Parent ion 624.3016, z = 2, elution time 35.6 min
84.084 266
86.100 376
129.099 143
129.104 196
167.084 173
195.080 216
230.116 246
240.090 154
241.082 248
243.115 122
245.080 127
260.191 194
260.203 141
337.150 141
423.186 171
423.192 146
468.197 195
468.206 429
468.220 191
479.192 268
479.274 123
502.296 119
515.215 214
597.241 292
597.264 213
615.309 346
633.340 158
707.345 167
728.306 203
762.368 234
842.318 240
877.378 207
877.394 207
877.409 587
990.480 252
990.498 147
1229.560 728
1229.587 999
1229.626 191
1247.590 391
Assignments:
- y4, 502.296
- y5 +M, 633.340
- y6 +E, 762.368
- y7 +D, 877.409
- y8 +I, 990.498
- b2-NH3, 241.082
- b4-H2O, 468.206
- b5-H2O, 597.241
- b6-H2O, 728.306
- a2, 230.116
- prec, 1247.590
Top candidate: QEIDEMNQKL
ID confidence: 99%
Calculated monoisotopic mass: 1246.5864 Da | Precursor error: +1.8 ppm | Matched intensity: 30% | From protein: Histone-lysine N-methyltransferase SETMAR (SETMAR, Q53H47) | Position in protein: 561-570 | Species: Homo sapiens | Measured neutral mass: 1246.589 Da | Residues whose order the peaks leave open: Q1-E2, N7-L10

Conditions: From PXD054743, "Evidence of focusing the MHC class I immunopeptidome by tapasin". The sample under study is from Homo sapiens. The peptides went into the measurement without being digested by a protease. The peptides were measured on TripleTOF 5600.